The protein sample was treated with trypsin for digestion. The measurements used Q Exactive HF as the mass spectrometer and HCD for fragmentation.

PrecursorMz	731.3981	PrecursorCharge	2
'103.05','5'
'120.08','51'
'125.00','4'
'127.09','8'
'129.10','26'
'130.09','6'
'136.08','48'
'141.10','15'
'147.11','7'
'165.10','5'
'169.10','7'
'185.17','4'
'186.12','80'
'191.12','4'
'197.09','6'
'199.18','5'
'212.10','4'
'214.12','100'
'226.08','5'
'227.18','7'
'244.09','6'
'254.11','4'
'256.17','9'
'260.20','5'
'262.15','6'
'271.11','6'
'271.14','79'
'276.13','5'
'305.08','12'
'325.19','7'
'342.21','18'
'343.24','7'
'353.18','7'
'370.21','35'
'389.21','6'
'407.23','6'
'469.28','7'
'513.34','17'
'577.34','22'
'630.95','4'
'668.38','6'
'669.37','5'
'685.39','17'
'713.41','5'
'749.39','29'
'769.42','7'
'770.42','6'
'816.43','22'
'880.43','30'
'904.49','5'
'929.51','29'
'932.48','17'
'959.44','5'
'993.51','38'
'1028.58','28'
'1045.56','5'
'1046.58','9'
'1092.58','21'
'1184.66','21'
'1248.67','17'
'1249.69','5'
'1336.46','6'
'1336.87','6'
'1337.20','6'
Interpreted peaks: y1-H2O = 129.10, y1-NH3 = 130.09, y1 = 147.11, a2 = 186.12, b2-NH3 = 197.09, b2 = 214.12, b3-NH3 = 254.11, VGV internal = 256.17, y2 = 260.20, b3 = 271.14, a4 = 342.21, y3-CH4SO = 343.24, b4-NH3 = 353.18, b4 = 370.21, y3 = 407.23, b5 = 469.28, y5-CH4SO = 513.34, y5 = 577.34, y7-CH4SO = 685.39, b7 = 713.41, y7 = 749.39, b8 = 770.42, y8-CH4SO = 816.43, y8 = 880.43, y9-CH4SO = 929.51, y9 = 993.51, y10-CH4SO = 1028.58, y10 = 1092.58, y12-CH4SO = 1184.66, y12 = 1248.67
Match: NVGVVLMGDGLM[Oxidation]IK, probability 99%
Mods: oxidation on M12 | Chemical formula: C63H112N16O19S2 | Bond coverage: 11 of 13 | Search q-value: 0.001 | Precursor neutral mass: 1460.782 Da | Order taken from the database: N1-V2, G10-L11